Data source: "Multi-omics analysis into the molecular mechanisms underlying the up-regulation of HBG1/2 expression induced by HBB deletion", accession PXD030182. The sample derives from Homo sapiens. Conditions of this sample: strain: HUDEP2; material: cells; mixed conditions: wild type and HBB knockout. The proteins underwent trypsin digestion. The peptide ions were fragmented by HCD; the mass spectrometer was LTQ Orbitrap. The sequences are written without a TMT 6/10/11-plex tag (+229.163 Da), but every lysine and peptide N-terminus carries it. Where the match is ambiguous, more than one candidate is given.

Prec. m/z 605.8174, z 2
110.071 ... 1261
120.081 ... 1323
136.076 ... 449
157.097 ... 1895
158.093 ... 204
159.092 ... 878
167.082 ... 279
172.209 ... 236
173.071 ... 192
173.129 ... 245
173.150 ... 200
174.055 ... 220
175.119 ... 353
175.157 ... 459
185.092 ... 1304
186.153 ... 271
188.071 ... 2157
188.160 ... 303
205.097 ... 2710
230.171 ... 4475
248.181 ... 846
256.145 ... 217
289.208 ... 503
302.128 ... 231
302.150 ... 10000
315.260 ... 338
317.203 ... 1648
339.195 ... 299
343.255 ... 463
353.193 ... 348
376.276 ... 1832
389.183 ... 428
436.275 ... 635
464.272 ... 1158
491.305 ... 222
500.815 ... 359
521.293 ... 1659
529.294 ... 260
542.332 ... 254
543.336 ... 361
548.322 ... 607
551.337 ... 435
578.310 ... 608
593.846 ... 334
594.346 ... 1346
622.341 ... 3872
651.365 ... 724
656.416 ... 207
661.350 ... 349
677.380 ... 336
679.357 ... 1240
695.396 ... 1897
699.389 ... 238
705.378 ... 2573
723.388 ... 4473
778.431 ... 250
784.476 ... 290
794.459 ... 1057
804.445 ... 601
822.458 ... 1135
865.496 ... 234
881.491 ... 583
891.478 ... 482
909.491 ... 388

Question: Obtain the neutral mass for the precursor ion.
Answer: Using (m/z − 1.00728) × 2, the mass is 1209.620 Da.

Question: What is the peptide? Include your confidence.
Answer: SFGTTVSPW
Confidence in the match: almost certain, 99%

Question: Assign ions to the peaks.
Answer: y2 302.150; whole tag 230.171; b5 723.388; b4 622.341; y1 205.097; b5-H2O 705.378; a5 695.396; internal SP-CO 157.097; b3 521.293; b1 317.203; a4 594.346; immonium F 120.081; internal SP 185.092; b2 464.272; b6 822.458; a6 794.459; immonium W 159.092; a2 436.275; b6-H2O 804.445; a7 881.491; a1 289.208; b7-H2O 891.478; y3 389.183; b7 909.491; internal SP-H2O 167.082

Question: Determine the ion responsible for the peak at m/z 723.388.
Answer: Peak m/z 723.388 -> b5: the first 5 residues (SFGTT), charge 1+.

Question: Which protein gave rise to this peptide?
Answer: Fumarylacetoacetase (FAH, P16930), residues 254 to 262.

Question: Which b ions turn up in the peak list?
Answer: b1, b2, b3, b4, b5, b6 and b7.